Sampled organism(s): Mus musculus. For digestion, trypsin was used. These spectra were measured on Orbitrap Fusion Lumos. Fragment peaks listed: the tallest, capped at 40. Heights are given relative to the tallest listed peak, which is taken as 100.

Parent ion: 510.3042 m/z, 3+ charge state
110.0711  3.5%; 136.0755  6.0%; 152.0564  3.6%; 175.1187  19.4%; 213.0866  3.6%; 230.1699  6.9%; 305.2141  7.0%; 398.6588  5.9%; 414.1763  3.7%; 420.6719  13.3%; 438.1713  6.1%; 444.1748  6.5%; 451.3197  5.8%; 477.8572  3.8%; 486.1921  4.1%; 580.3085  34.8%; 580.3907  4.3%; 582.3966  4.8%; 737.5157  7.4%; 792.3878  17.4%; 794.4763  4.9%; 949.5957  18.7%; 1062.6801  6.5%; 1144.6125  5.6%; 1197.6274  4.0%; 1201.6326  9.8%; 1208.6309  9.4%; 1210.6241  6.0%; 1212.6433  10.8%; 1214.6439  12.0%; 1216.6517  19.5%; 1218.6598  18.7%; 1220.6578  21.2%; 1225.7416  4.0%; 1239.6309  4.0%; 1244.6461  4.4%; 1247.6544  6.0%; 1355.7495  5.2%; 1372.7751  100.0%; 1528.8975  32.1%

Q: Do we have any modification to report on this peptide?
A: Yes, as follows: a TMTpro tag on the N-terminus and a TMTpro tag on K1.

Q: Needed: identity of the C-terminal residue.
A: R, arginine.

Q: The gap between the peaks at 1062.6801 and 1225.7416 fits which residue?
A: They sit 163.0615 apart, and that matches tyrosine (Y) (residue mass 163.0633).

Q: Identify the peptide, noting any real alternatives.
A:
  [+304.2071]-K[+304.2071]PDIYER (prob. 98%)

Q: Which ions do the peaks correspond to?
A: 175.1187 [y1], 580.3085 [y4], 792.3878 [y6], 737.5157 [b1], 949.5957 [b3], 1062.6801 [b4], 1225.7416 [b5], 1528.8975 [precursor], 136.0755 [immonium Y], 305.2141 [intact tag]

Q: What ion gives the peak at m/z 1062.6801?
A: m/z: 1062.6801 | Ion: b4 | Description: the first 4 residues (KPDI), charge 1+

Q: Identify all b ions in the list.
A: b1, b3, b4 and b5.